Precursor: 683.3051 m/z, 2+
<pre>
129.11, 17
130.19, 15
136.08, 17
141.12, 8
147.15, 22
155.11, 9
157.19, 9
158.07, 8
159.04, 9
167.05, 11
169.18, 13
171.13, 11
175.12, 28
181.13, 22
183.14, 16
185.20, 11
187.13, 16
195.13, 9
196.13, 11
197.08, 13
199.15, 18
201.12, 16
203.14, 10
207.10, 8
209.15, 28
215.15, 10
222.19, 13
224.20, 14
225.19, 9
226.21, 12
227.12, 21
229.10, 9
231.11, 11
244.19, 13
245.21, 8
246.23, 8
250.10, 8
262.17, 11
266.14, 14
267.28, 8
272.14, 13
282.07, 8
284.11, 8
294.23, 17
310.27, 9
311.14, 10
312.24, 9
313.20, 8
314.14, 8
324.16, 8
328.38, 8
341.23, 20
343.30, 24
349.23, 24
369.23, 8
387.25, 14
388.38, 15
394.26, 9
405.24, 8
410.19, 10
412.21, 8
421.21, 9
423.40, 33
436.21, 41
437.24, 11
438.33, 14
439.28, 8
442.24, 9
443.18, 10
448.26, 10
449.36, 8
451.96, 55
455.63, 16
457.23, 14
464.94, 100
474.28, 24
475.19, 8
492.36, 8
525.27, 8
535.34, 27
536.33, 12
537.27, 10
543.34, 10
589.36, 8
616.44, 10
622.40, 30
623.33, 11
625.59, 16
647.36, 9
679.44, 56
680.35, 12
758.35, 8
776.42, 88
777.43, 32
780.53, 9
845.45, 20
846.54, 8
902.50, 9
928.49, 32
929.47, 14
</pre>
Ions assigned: y1 175.12, y2 262.17, y3 349.23, y4 436.21, y5 535.34, y6 622.40, y7 679.44, y8 776.42, b2 209.15, y1-H2O 157.19, y2-H2O 244.19, y9-H3PO4 845.45, b4-H2O 405.24, b5-H3PO4 492.36, b6-H3PO4 589.36, a2 181.13, a3 294.23, b4 or y9-H3PO4²⁺ 423.40, y4 isotope 437.24, y5 isotope 536.33, y6 isotope 623.33, y7 isotope 680.35, y8 isotope 777.43, y9-H3PO4 isotope 846.54
Sequence: [Gln->pyro-Glu]-QPLTS[Phospho]PGSVSSSR
Chance of being right: 0.90
Competing matches: [Gln->pyro-Glu]-QPLT[Phospho]SPGSVSSSR, probability 0.05
Calculated monoisotopic mass: 1364.5973 Da
Error: -1.2 ppm
Explained intensity: 35%
Bonds covered: 9 of 12
Observed mass: 1364.596 Da

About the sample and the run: Organism: Mus musculus. Spectra were acquired on Orbitrap Fusion Lumos. Fragments were measured at unit resolution, so match them within 0.5 m/z.